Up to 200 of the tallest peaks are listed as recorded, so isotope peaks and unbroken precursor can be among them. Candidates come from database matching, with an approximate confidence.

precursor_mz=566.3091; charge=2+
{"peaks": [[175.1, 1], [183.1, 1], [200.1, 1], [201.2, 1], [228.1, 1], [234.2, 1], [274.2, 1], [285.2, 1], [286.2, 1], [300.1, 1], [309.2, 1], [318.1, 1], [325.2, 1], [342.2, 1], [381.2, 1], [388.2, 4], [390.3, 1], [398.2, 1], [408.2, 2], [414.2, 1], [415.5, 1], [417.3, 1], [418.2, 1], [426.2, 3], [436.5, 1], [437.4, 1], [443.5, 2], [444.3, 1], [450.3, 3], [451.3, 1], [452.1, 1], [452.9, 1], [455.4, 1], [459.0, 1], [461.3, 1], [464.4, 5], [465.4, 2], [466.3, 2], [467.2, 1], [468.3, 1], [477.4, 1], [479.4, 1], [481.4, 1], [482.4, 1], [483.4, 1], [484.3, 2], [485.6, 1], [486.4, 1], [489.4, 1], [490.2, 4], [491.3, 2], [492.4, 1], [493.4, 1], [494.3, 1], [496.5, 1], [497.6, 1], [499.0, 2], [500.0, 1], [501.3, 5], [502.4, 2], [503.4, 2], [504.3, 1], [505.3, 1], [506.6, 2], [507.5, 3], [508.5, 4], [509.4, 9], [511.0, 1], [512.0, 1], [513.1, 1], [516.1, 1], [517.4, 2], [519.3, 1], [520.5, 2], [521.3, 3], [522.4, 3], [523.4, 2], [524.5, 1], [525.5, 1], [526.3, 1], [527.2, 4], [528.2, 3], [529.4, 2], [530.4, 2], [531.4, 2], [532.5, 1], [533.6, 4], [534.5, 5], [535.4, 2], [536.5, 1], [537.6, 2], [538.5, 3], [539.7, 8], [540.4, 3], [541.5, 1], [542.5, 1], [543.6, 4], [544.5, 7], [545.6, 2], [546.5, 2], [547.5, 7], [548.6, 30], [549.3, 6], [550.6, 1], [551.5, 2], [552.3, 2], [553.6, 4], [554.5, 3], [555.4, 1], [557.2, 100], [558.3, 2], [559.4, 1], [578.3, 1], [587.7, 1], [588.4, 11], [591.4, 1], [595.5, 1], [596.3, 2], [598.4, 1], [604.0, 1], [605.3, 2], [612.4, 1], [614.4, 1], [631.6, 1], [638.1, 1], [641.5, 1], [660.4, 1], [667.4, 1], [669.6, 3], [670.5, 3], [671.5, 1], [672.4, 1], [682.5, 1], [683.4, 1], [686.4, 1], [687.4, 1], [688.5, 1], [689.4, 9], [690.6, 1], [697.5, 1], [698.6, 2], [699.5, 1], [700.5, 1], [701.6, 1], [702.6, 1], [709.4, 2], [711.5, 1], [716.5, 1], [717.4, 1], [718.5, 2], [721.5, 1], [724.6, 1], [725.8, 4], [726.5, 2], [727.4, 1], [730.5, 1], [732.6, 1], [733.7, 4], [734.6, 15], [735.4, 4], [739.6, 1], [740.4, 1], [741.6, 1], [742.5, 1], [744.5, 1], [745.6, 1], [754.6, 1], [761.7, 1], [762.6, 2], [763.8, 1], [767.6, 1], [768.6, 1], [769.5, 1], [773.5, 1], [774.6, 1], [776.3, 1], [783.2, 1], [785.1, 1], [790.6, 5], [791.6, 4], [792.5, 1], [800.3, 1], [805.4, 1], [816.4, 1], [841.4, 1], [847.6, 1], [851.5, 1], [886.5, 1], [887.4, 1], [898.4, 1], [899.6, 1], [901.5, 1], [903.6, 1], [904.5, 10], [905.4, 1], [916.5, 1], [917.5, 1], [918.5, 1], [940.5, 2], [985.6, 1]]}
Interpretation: QVNTTSLNVR (confidence 0.99)
Formula: C46H82N16O17 | Precursor error: -0.7 ppm | Intensity explained: 32% | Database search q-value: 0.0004 | Protein match: Acd (acd, Q5S4P9) | Residues: 168-177
Assignments:
388.2,y3
501.3,y4
588.4,y5
689.4,y6
790.6,y7
904.5,y8
484.3,y4-NH3
426.2,b4-NH3
527.2,b5-NH3
557.2,prec-H2O++
690.6,y6 M+1
905.4,y8 M+1

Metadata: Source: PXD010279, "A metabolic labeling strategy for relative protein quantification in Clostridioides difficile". Organism(s): Clostridioides difficile 630. Cytosolic protein from sonicated cells, 14N sample mixed 1:1 with 15N heavy standard, SDS-PAGE with 10 gel slices, in-gel trypsin digestion, iRT peptides; nanoLC C18 80 min gradient, LTQ Orbitrap Velos Pro, top-20 DDA. Conditions of this sample: strain: 630Δerm; material: cells; extract: cytosolic protein fraction; medium: brain heart infusion (BHI) complex medium; time: early stationary phase; internal standard: 15N-labelled cells grown on 15N-CDCM. Digestion enzyme: trypsin. The measurements used LTQ Orbitrap Velos as the mass spectrometer and CID for fragmentation. Low-resolution MS/MS; allow 0.5 m/z on fragment masses.